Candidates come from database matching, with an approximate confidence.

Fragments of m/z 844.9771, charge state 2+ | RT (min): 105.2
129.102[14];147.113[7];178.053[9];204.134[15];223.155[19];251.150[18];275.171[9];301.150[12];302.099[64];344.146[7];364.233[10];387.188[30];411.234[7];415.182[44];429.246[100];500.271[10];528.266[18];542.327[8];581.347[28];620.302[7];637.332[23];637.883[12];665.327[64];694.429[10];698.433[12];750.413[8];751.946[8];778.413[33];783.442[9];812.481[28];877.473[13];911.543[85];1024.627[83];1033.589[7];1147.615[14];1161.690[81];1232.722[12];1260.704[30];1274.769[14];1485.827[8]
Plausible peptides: {"ADDLLHIVNRLPGAGK": "99%"}
Modified residues: none; Elemental formula: C74H125N23O22; Monoisotopic mass: 1687.9370 Da; Share of listed intensity explained: 94%; Bond coverage: 13 of 15; From protein: Uncharacterized protein (LtaPh_3120300, A0A640KQ07); Species: Leishmania tarentolae; Neutral mass: 1687.940 Da
Annotation: 147.113 y1+ | 204.134 y2+ | 275.171 y3+ | 429.246 y5+ | 542.327 y6+ | 698.433 y7+ | 812.481 y8+ | 911.543 y9+ | 1024.627 y10+ | 1161.690 y11+ | 581.347 y11++ | 1274.769 y12+ | 637.883 y12++ | 694.429 y13++ | 751.946 y14++ | 302.099 b3+ | 415.182 b4+ | 528.266 b5+ | 665.327 b6+ | 778.413 b7+ | 877.473 b8+ | 1147.615 b10+ | 1260.704 b11+ | 1485.827 b14+ | 129.102 y1-H2O+ | 387.188 a4+ | 500.271 a5+ | 637.332 a6+ | 750.413 a7+ | 223.155 internal LH-CO | 251.150 internal LH | 344.146 internal DDL | 364.233 internal LLH

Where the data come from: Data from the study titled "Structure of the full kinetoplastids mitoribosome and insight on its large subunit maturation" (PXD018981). The study covers Leishmania tarentolae and Trypanosoma cruzi cruzi. Digested with trypsin. Spectra were acquired by HCD fragmentation; the instrument was Q Exactive.